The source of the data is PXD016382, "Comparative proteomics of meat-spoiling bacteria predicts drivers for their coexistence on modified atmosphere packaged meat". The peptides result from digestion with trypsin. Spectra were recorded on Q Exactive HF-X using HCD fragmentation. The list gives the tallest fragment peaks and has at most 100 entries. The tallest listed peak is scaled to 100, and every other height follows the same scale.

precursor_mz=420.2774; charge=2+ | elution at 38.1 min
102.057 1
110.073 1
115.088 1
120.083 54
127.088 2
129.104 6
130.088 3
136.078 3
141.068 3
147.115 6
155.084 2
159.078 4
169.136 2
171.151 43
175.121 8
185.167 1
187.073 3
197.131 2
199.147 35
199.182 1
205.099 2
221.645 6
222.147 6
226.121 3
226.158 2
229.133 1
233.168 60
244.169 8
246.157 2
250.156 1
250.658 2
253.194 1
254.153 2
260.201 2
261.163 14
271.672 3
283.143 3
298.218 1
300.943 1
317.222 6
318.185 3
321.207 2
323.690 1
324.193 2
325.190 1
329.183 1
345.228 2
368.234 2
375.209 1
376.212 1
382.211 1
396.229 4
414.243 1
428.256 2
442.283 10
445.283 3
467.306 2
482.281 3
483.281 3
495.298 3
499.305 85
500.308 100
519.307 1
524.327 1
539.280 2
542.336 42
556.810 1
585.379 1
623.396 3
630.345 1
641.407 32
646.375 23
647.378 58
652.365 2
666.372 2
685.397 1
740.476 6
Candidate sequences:
- VVVPQGLK (high)
Mods: none; Calculated monoisotopic mass: 838.5276 Da; Mass error: +15.0 ppm; Intensity explained: 28%; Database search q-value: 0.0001; Protein: / Glutamine transport system permease protein GlnP (TC 3.A.1.3.2) (C122C_0941, A0A9Q3SYM0); Order not shown by the fragments: none
Peak identities: 147.115 is y1 +K; 260.201 is y2 +L; 317.222 is y3 +G; 445.283 is y4 +Q; 542.336 is y5 +P; 271.672 is y5++; 641.407 is y6 +V; 321.207 is y6++; 740.476 is y7 +V; 199.147 is b2 +VV; 298.218 is b3 +V; 129.104 is y1-H2O; 130.088 is y1-NH3; 428.256 is y4-NH3; 171.151 is a2; 283.143 is int PQG; 325.190 is int VPQ; 382.211 is int VPQG; 396.229 is int PQGL